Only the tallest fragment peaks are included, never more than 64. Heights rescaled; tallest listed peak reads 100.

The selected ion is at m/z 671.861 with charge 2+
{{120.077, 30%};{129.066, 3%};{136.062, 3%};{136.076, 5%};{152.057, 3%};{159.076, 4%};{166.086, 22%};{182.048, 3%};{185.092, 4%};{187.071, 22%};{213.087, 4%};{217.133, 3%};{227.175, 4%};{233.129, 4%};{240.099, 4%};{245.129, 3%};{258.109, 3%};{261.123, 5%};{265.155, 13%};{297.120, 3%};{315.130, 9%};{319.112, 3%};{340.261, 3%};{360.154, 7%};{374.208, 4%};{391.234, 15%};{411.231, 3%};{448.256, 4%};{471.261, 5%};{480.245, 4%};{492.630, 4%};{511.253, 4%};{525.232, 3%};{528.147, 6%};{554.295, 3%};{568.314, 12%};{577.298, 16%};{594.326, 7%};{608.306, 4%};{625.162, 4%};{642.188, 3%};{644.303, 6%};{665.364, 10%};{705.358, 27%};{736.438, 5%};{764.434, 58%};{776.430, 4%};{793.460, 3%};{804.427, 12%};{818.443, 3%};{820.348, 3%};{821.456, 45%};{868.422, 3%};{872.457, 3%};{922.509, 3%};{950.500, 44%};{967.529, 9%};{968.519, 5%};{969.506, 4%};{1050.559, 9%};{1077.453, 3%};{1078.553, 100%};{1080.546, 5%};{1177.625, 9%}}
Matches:
1) YPLPPPVGEQVF, probable, 90%
2) PYLPPPVGEQVF, unlikely, 5%
These differ by one swap of neighbours.
Chemical formula: C66H95N13O17; Calculated mass: 1341.6969 Da; Explained intensity: 71%; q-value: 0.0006; Protein's organism: Homo sapiens; Observed mass: 1341.707 Da; Order not shown by the fragments: Y1-P2
Peak assignments, assuming the first: 1078.55 -> b10; 764.43 -> b7; 821.46 -> b8; 950.50 -> b9; 166.09 -> y1; 187.07 -> internal GE; 577.30 -> internal PPPVGE; 391.23 -> internal PPPV; 265.16 -> y2; 568.31 -> b5; 665.36 -> b6; 1177.63 -> b11; 315.13 -> internal GEQ; 1050.56 -> a10; 261.12 -> b2; 136.08 -> immonium Y; 736.44 -> a7; 471.26 -> b4; 480.25 -> internal PPVGE; 969.51 -> y9; 159.08 -> internal GE-CO; 374.21 -> b3; 240.10 -> internal EQ-H2O; 608.31 -> internal PPVGEQ; 511.25 -> internal PVGEQ; 233.13 -> a2; 448.26 -> internal PPPVG; 297.12 -> internal GEQ-H2O; 922.51 -> a9; 793.46 -> a8; 872.46 -> y8; 258.11 -> internal EQ

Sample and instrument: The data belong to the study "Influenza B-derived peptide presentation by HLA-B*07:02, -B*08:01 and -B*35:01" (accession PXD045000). Origin (species): Homo sapiens. Sample details: strain: C1R.B*35:01; material: B-lymphoblastoid cells; genotype: transfected with HLA-B*35:01; treatment: uninfected; extract: HLA class I peptides immunopurified with W6/32 antibody; fraction: pool 3. These are peptides measured without any protease digest. For these measurements the instrument was Q Exactive.